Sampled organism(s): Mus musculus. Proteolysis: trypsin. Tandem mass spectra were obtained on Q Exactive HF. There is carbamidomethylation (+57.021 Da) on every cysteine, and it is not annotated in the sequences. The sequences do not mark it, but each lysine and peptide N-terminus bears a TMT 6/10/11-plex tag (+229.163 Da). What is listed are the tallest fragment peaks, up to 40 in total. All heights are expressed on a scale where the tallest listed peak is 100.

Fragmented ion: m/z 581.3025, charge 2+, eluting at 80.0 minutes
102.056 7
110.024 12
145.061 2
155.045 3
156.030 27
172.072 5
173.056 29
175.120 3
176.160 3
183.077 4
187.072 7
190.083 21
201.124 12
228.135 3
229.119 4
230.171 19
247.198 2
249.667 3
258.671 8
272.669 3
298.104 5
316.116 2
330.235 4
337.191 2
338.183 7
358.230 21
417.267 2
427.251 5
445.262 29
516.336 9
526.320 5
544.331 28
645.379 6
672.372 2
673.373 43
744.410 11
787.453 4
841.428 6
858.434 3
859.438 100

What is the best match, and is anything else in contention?
QSVEADING, 0.99

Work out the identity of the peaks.
102.056 is imm E, 172.072 is y2-18, 173.056 is y2-17, 187.072 is int(AD), 190.083 is y2, 201.124 is int(VE-28), 228.135 is int(IN), 229.119 is int(VE), 230.171 is intact tag, 298.104 is int(EAD-18), 316.116 is int(EAD), 330.235 is a1, 358.230 is b1, 417.267 is a2, 427.251 is b2-18, 445.262 is b2, 516.336 is a3, 526.320 is b3-18, 544.331 is b3, 645.379 is a4, 673.373 is b4, 744.410 is b5, 841.428 is b6-18, 859.438 is b6